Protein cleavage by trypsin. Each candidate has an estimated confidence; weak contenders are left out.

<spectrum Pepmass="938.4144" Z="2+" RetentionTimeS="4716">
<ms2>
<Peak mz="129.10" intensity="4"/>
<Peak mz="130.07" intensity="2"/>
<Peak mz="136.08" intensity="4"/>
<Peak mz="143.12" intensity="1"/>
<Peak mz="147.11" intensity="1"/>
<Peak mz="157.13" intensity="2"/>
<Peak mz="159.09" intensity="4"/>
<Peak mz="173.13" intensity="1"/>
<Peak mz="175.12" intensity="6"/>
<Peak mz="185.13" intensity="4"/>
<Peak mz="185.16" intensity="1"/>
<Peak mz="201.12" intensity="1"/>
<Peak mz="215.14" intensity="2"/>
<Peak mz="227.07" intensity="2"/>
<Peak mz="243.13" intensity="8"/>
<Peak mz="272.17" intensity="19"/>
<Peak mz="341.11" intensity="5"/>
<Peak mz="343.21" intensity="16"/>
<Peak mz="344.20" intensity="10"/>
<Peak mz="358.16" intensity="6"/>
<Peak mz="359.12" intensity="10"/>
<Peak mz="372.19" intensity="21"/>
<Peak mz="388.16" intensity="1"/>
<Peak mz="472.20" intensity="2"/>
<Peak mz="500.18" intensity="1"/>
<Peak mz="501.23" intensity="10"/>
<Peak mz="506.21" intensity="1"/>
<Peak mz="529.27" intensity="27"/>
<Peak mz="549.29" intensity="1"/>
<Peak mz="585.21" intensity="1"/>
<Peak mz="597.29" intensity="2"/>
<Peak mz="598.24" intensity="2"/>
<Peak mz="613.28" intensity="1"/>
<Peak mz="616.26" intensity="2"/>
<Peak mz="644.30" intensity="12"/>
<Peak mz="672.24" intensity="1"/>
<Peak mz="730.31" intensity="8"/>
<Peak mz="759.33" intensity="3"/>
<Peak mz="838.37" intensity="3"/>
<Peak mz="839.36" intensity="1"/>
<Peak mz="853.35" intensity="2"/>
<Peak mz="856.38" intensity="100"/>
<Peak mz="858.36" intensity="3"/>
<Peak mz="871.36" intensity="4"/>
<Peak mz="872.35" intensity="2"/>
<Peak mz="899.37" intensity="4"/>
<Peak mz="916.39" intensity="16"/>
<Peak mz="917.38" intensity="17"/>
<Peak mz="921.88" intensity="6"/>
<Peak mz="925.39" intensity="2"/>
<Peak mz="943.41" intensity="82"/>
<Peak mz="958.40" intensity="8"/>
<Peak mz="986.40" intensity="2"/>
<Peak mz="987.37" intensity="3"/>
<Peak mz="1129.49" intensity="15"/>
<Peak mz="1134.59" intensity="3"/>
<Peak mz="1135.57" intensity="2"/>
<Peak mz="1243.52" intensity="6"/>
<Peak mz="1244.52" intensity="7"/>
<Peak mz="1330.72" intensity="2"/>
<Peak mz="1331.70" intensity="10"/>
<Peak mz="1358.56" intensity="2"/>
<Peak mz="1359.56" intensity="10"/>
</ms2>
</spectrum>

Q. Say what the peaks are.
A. {"175.12": "y1", "272.17": "y2", "343.21": "y3", "529.27": "y5", "644.30": "y6", "759.33": "y7", "856.38": "y8", "943.41": "y9", "1129.49": "y10", "1243.52": "y11", "1358.56": "y12", "838.37": "y8-H2O", "839.36": "y8-NH3", "925.39": "y9-H2O", "372.19": "b3-NH3", "501.23": "b4-NH3", "616.26": "b5-NH3", "730.31": "b6-NH3", "916.39": "b7-NH3", "215.14": "internal IE-CO", "243.13": "internal IE", "341.11": "internal EDN-H2O", "358.16": "internal IED", "359.12": "internal EDN", "388.16": "internal NWS", "472.20": "internal IEDN", "585.21": "internal PDDGEA", "159.09": "Imm-W", "1244.52": "y11 isotope"}

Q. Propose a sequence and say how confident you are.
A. QFIEDNWSPDDGEAPR
Estimated confidence: 0.99
Runners-up: none in contention